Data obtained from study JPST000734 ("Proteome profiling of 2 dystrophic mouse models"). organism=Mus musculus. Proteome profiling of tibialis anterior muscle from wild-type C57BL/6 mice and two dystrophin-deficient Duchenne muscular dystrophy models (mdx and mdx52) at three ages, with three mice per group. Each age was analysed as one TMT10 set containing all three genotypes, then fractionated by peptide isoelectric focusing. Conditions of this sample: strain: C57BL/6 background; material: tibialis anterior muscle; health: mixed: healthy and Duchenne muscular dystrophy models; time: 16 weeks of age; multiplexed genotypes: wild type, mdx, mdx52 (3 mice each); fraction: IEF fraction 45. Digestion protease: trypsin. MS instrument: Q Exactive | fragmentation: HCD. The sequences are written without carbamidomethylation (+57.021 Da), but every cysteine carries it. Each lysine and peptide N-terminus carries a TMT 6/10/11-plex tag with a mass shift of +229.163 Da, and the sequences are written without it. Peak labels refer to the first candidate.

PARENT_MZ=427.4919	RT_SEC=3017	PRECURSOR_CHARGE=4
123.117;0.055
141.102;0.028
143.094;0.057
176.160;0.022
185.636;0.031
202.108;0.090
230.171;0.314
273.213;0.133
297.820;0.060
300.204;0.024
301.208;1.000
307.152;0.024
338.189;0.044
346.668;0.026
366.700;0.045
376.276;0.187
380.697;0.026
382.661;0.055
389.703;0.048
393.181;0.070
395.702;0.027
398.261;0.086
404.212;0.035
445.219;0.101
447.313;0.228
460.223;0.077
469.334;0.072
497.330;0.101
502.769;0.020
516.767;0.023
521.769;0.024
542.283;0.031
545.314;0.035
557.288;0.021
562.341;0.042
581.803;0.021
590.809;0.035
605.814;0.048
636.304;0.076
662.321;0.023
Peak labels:
230.17 → tag ion
273.21 → a1
301.21 → b1
376.28 → y1
398.26 → b2
447.31 → y2
469.33 → a3
497.33 → b3
521.77 → y7^2
545.31 → y3-NH3
557.29 → y8^2
562.34 → y3
605.81 → y9^2
Peptide matches:
1. APVPASELLDAK with a calcium ion in place of two protons (+37.947 Da) (unlocalised) (90%)
Protein's organism: Mus musculus
Measured neutral mass: 1705.938 Da